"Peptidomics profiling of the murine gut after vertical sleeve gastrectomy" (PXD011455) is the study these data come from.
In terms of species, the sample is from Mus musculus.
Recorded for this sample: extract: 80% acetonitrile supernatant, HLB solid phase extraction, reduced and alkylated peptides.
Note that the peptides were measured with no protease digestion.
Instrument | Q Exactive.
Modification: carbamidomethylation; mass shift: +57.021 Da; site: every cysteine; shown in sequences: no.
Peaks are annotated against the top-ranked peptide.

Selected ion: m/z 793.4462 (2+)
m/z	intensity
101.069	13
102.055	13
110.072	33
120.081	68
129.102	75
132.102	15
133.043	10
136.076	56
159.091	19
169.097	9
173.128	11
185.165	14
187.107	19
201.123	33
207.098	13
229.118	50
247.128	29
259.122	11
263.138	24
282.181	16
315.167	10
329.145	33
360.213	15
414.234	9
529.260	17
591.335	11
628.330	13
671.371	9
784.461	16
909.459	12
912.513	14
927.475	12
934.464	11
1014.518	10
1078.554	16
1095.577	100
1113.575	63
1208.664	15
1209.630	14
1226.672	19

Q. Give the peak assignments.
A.
b10-H2O: 1095.577
y2-H2O: 229.118
int. SI: 201.123
y2: 247.128
b2: 187.107
b11: 1226.672
b3-H2O: 282.181
b7: 784.461
b11-H2O: 1208.664
y3: 360.213
y1: 132.102
b8: 912.513
imm Q: 101.069
imm E: 102.055
int. SI-CO: 173.128
int. SIN: 315.167
b6: 671.371
b4: 414.234
b2-H2O: 169.097

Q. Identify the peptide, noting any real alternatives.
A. VSINKELQNSIIDL, probability 99%

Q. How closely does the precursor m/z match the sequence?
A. The calculated m/z equals 793.4434; accordingly, the error equals +3.5 ppm.

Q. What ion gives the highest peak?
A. m/z 1095.577 is assigned as b10-H2O, that is, the first 10 residues (VSINKELQNS), charge 1+ after loss of water.

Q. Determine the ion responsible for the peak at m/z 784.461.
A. It is b7 at m/z 784.461: the first 7 residues (VSINKEL), charge 1+.